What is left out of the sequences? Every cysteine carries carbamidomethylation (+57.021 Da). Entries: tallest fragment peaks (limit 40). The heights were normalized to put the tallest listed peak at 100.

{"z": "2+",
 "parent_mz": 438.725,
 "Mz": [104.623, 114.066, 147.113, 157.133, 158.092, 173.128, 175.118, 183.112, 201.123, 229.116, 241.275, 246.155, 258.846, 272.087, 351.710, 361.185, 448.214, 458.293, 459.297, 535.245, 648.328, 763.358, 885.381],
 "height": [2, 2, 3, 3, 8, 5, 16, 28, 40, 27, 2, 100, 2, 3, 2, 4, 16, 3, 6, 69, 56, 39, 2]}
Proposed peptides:
#1 LDISSDAR - confident, 99%
Modified residues: none
Monoisotopic mass: 875.4349 Da
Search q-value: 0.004
Source protein: non-chaperonin molecular chaperone ATPase (DASC09_016830, A0AAV5QHV0)
Observed mass: 875.435 Da
Marked peaks: 246.16 is y2, 535.25 is y5, 648.33 is y6, 201.12 is a2, 763.36 is y7, 229.12 is b2, 448.21 is y4, 175.12 is y1, 158.09 is y1-17, 361.19 is y3

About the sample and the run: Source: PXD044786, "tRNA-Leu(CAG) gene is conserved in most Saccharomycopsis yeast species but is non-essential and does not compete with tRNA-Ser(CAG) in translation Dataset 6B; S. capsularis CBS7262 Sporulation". Origin (species): Saccharomycopsis capsularis. Experimental condition: strain: CBS7262; material: cells; treatment: sporulation conditions; medium: YM agar; time: 24 days at 25°C. The proteins underwent trypsin digestion. The mass spectrometer was Q Exactive. Multiply charged fragments may be listed at their singly charged m/z, since the data were charge-deconvoluted.